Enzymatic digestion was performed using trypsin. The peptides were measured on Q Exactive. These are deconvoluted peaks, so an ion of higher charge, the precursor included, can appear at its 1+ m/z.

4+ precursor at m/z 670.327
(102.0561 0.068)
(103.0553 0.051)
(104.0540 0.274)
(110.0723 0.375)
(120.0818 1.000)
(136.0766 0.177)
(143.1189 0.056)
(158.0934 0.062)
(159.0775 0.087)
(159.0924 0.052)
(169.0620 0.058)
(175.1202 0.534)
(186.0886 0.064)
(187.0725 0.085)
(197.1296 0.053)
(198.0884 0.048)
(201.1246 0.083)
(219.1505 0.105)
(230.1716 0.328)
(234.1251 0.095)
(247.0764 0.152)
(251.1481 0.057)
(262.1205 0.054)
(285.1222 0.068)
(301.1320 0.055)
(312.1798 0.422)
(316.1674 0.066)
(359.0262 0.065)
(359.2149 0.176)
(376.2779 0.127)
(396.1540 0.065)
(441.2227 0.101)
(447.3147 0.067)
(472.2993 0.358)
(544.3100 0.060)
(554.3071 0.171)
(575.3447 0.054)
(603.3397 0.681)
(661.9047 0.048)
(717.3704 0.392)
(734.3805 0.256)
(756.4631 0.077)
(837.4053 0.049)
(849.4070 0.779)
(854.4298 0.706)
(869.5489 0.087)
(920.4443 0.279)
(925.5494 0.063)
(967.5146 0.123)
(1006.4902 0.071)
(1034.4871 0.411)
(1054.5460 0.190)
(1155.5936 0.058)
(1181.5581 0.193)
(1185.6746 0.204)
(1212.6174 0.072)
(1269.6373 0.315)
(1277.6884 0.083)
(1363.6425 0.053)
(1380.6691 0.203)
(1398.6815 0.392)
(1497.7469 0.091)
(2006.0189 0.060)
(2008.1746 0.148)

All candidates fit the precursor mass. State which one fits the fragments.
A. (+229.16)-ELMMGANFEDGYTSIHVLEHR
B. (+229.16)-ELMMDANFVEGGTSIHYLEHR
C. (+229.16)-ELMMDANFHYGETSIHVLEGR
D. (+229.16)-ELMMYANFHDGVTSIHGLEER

B.

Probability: 0.99
What each peak is: 102.0561 [immonium E], 104.0540 [immonium M], 110.0723 [immonium H], 120.0818 [immonium F], 136.0766 [immonium Y], 158.0934 [y(1)-NH3], 159.0775 [internal GT], 175.1202 [y(1)], 186.0886 [internal AN], 187.0725 [internal DA], 201.1246 [internal SI], 230.1716 [whole tag], 234.1251 [internal NF-CO], 247.0764 [internal MD], 262.1205 [internal NF], 301.1320 [internal HY], 312.1798 [y(2)], 359.2149 [b(1)], 441.2227 [y(3)], 472.2993 [b(2)], 554.3071 [y(4)], 575.3447 [a(3)], 603.3397 [b(3)], 717.3704 [y(5)], 734.3805 [b(4)], 837.4053 [y(6)-NH3], 849.4070 [b(5)], 854.4298 [y(6)], 920.4443 [b(6)], 967.5146 [y(7)], 1006.4902 [a(7)], 1034.4871 [b(7)], 1054.5460 [y(8)], 1155.5936 [y(9)], 1181.5581 [b(8)], 1212.6174 [y(10)], 1269.6373 [y(11)], 1380.6691 [y(12)-H2O], 1398.6815 [y(12)], 1497.7469 [y(13)]